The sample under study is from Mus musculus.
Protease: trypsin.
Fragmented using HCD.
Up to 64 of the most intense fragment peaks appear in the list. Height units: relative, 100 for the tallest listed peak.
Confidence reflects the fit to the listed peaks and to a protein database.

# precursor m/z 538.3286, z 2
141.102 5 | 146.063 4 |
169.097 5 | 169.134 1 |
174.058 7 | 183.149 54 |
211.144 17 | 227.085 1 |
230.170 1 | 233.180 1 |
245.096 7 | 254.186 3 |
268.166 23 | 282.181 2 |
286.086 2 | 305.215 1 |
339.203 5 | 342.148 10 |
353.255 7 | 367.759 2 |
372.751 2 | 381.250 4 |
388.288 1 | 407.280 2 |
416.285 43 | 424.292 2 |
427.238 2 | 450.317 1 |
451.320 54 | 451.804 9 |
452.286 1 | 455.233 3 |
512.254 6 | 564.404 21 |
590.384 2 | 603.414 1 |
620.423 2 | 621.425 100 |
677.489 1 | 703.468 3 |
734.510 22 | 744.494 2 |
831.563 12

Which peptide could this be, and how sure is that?
(+42.01)-MAPIGLK(+304.21) - secure, 98%

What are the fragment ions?
ion	m/z
internal AP-CO	141.102
a(1)+	146.063
internal AP	169.097
b(1)+	174.058
internal PI-CO	183.149
internal PI	211.144
b(2)-H2O+	227.085
b(2)+	245.096
internal PIG	268.166
internal API	282.181
cleaved tag	305.215
internal APIG	339.203
b(3)+	342.148
y(4)++	367.759
internal PIGL	381.250
y(5)++	416.285
a(4)+	427.238
y(1)+	451.320
y(6)++	451.804
b(4)+	455.233
b(5)+	512.254
y(2)+	564.404
y(3)-H2O+	603.414
y(3)+	621.425
y(4)+	734.510
y(5)+	831.563

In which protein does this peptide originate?
Syntaxin-binding protein 1 (Stxbp1, O08599), residues 1 to 7; the same sequence is also encoded elsewhere (other genes: 1).

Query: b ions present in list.
b1, b2, b3, b4 and b5.